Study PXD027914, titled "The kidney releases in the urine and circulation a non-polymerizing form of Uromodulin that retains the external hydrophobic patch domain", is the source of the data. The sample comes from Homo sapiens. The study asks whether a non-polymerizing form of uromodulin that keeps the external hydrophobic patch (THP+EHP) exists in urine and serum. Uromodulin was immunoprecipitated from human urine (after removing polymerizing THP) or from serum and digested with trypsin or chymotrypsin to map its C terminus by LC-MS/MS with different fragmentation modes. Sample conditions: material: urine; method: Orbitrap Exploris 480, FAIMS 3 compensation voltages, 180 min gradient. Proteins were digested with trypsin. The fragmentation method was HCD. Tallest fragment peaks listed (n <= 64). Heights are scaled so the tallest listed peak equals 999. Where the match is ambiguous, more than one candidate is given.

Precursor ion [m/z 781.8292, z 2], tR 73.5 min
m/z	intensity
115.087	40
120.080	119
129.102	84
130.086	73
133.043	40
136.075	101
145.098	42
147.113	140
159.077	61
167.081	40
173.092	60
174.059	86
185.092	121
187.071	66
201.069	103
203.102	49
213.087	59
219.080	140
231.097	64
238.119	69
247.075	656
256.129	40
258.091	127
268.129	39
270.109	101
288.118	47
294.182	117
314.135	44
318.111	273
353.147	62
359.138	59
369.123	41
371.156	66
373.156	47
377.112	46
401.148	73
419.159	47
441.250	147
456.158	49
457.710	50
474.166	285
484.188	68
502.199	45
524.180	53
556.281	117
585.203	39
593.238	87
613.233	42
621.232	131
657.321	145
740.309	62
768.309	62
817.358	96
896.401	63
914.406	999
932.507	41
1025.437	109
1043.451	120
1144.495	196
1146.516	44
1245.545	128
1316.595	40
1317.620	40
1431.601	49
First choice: MDATTEPC[Carbamidomethyl]TDFFK (prob. 99%)
Mods: carbamidomethylation on C8; Chemical formula: C67H99N15O24S2; Theoretical neutral mass: 1561.6429 Da; Bond coverage: 12 of 12; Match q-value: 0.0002; Protein: Neprilysin (MME, P08473); Observed mass: 1561.644 Da; Peptide ends: one end was not made by the enzyme; Order taken from the database: none
Peak labels:
  120.08 F immonium
  129.10 y1-18
  130.09 y1-17
  133.04 C(cam) immonium
  145.10 internal-AT-28
  147.11 y1
  159.08 internal-DA-28
  173.09 internal-AT
  185.09 internal-TT-18
  187.07 internal-DA
  203.10 internal-TT
  213.09 internal-TE-18
  219.08 a2
  231.10 internal-TE
  247.08 b2
  258.09 internal-PC[Carbamidomethyl]
  270.11 internal-DAT-18
  288.12 internal-DAT
  294.18 y2
  318.11 b3
  359.14 internal-PC[Carbamidomethyl]T
  377.11 internal-C[Carbamidomethyl]TD
  401.15 b4-18
  419.16 b4
  441.25 y3
  457.71 y7^2
  474.17 internal-PC[Carbamidomethyl]TD
  502.20 b5-18
  524.18 internal-C[Carbamidomethyl]TDF
  556.28 y4
  621.23 internal-PC[Carbamidomethyl]TDF
  657.32 y5
  817.36 y6
  896.40 y7-18
  914.41 y7
  1025.44 y8-18
  1043.45 y8
  1144.50 y9
  1245.55 y10
  1316.60 y11
  1431.60 y12